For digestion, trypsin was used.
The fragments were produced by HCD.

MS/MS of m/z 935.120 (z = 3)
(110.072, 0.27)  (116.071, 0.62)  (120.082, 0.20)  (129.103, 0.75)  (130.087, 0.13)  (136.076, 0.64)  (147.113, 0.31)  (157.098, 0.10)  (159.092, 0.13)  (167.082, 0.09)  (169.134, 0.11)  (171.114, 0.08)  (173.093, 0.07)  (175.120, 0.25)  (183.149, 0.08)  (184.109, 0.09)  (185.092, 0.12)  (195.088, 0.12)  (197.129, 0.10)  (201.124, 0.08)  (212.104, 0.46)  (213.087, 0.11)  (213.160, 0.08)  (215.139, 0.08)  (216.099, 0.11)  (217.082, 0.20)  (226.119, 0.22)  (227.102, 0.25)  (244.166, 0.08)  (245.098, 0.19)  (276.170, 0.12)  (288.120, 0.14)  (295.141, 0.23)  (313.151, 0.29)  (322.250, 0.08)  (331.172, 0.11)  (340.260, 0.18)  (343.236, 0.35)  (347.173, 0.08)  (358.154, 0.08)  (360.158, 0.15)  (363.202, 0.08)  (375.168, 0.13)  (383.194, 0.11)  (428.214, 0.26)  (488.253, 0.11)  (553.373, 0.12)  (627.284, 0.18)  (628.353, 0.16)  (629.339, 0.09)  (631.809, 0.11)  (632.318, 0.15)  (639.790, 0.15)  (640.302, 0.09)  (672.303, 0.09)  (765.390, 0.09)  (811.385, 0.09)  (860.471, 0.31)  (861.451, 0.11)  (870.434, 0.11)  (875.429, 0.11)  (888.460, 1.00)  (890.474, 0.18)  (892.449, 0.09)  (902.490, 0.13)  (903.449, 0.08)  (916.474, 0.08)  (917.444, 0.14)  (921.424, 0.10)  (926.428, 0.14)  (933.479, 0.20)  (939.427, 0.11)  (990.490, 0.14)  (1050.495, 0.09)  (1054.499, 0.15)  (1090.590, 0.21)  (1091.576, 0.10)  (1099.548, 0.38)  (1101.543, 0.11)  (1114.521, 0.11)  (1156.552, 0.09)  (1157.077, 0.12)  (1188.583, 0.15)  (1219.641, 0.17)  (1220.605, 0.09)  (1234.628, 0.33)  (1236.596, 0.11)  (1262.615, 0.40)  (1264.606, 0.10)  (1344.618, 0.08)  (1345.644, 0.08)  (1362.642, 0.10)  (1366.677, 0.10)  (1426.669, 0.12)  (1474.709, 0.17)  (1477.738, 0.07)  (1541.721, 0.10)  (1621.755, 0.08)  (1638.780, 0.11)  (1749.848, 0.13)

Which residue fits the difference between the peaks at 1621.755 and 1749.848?
A difference of 128.093 is observed; it matches lysine (K), residue mass 128.095.

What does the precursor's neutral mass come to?
It comes to 2802.338 Da, via (m/z − 1.00728) × 3.

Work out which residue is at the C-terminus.
Residue: proline (P).

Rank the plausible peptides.
1. SSRPLSPYPNYPDFKPPTSPM(+15.99)PSQP: 90%
2. SSRPLSPYPNYPDFKPPTSP(+15.99)MPSQP: 10%
These differ only in where the modification sits.

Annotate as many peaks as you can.
116.07 → y1
428.21 → y4
672.30 → y6
1054.50 → y10
1541.72 → y14
331.17 → b3
628.35 → b6
363.20 → b7²⁺
888.46 → b8
1099.55 → b10
1262.62 → b11
631.81 → b11²⁺
1474.71 → b13
1621.76 → b14
811.39 → b14²⁺
1749.85 → b15
875.43 → b15²⁺
1188.58 → b21²⁺
1344.62 → b24²⁺
226.12 → y2-H2O
227.10 → y2-NH3
313.15 → y3-H2O
939.43 → y9-H2O
990.49 → y10-CH4SO
1426.67 → y13-H2O
1477.74 → y14-CH4SO
870.43 → b8-H2O
1234.63 → a11
360.16 → internal PDF
375.17 → internal YPN
383.19 → internal PPTS
488.25 → internal PDFK
627.28 → internal PPTSPM(+15.99)
120.08 → immonium F
136.08 → immonium Y

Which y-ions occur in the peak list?
y1, y4, y6, y10 and y14.

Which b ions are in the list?
b3, b6, b7, b8, b10, b11, b13, b14, b15, b21 and b24.